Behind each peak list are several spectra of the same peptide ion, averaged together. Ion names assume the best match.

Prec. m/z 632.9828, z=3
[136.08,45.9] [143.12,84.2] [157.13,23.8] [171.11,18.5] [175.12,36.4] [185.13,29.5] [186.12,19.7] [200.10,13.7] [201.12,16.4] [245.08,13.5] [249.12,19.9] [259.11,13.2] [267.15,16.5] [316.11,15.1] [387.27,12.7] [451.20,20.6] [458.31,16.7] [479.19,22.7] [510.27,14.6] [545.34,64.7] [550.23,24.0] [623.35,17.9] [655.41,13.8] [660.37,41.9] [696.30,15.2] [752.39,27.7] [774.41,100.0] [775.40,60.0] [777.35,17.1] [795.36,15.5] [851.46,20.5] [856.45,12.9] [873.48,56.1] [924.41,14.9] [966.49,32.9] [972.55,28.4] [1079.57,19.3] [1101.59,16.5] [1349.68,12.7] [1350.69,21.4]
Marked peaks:
mz,ion
545.34,y(5)
136.08,imm(Y)
660.37,y(6)
175.12,y(1)
550.23,b(5)-18
479.19,b(4)-18
249.12,a(2)
777.35,b(7)-18
458.31,y(4)
795.36,b(7)
696.30,b(6)
924.41,b(8)
259.11,b(2)-18
856.45,y(8)-18
387.27,y(3)
Top hit: EFGYAQVEVVN(+0.98)DSALVR
Posterior probability: 0.90
Lower-ranked matches: EFGYAQ(+0.98)VEVVNDSALVR (0.05)
Too few site-determining ions to place the modification firmly.
Elemental formula: C84H129N21O29 | Theoretical neutral mass: 1895.9265 Da | Explained intensity: 34% | Cleavages seen: 8 of 16 | Protein match: GMP synthase [glutamine-hydrolyzing] (guaA, P04079)

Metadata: The sample under study is from Escherichia coli. How were the ions fragmented? By HCD.